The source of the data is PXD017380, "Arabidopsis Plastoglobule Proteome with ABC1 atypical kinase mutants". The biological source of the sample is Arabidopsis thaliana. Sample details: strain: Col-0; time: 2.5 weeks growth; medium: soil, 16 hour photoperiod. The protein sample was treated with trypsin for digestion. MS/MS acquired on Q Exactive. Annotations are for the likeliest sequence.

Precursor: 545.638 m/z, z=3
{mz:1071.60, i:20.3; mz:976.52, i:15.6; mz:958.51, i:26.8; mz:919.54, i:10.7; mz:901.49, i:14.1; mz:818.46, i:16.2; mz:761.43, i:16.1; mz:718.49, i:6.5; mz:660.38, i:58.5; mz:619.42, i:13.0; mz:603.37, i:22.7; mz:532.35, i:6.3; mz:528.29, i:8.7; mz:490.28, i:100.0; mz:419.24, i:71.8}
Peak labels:
- y3 +PFR, 419.24
- y4 +A, 490.28
- y5 +I, 603.37
- y6 +G, 660.38
- y7 +T, 761.43
- y8 +G, 818.46
- y10 +GT, 976.52
- y9-H2O, 901.49
- y10-H2O, 958.51
- y11-H2O, 1071.60
- b5-H2O, 528.29
Leading candidate: ATIIM(ox)LGTGTGIAPFR
Reliability: 0.90
Other contenders: none
Modified residues: oxidation on M5 | Elemental formula: C73H123N19O21S | Monoisotopic mass: 1633.8862 Da | Intensity explained: 91% | Cleavages seen: 7 of 15 | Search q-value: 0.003 | Observed mass: 1633.892 Da | Order taken from the database: A1-L6, G7-T8, P14-R16